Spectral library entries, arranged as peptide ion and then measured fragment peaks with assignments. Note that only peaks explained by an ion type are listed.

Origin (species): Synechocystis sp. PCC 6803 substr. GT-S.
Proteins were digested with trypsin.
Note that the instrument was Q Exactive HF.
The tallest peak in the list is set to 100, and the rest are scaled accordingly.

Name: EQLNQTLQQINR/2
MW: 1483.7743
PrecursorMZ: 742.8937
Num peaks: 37
175.118 22 y1
228.135 18 int LN
230.113 4 a2
240.098 75 b2-H2O
241.079 12 b2-NH3
243.108 9 int NQ
258.108 79 b2
289.161 73 y2
353.181 40 b3-H2O
356.191 11 int QLN
371.191 15 b3
402.246 41 y3
457.240 8 a4
467.224 16 b4-H2O
484.249 8 int QLNQ
485.237 8 b4
491.774 6 y8-H2O^2
513.279 7 y4-NH3
530.303 67 y4
595.285 22 b5-H2O
605.828 6 y10-NH3^2
613.295 6 b5
641.334 15 y5-NH3
658.362 82 y5
696.330 16 b6-H2O
771.445 66 y6
809.407 6 b7-H2O
854.479 6 y7-H2O
855.463 8 y7-NH3
872.493 100 y7
982.536 6 y8-H2O
983.531 13 y8-NH3
1000.549 56 y8
1097.570 17 y9-NH3
1114.595 82 y9
1210.646 11 y10-NH3
1227.680 51 y10
Reliability: 99%

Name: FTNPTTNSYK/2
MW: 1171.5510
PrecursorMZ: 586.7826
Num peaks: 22
87.056 37 immonium N
120.081 100 immonium F
129.102 3 y1-H2O
136.076 5 immonium Y
147.113 6 y1
212.104 3 int NP
216.098 6 int TN
221.128 48 a2
231.113 18 b2-H2O
249.123 30 b2
345.156 22 b3-H2O
363.168 4 b3
405.704 29 y7^2
453.719 5 y8-H2O^2
462.726 11 y8^2
511.252 4 y4
612.303 11 y5
713.348 10 y6
810.397 100 y7
907.416 4 y8-NH3
924.448 50 y8
1025.496 4 y9
Reliability: 99%

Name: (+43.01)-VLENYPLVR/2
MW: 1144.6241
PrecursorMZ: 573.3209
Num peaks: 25
84.045 5 immonium E-H2O
86.097 100 immonium L/I
115.087 69 a1
136.075 15 immonium Y
143.081 90 b1
158.092 7 y1-NH3
175.119 47 y1
185.165 19 int LV-CO
211.144 7 int PL
213.160 15 int LV
215.139 16 int LE-CO
243.133 25 int LE
244.092 6 int EN
256.165 40 b2
274.186 9 y2
357.176 17 int LEN
484.324 82 y4
520.242 6 int LENY
647.387 33 y5
744.400 6 y6-NH3
761.430 76 y6
872.449 8 b7
873.450 16 y7-NH3
890.473 74 y7
1003.558 44 y8
Reliability: 90%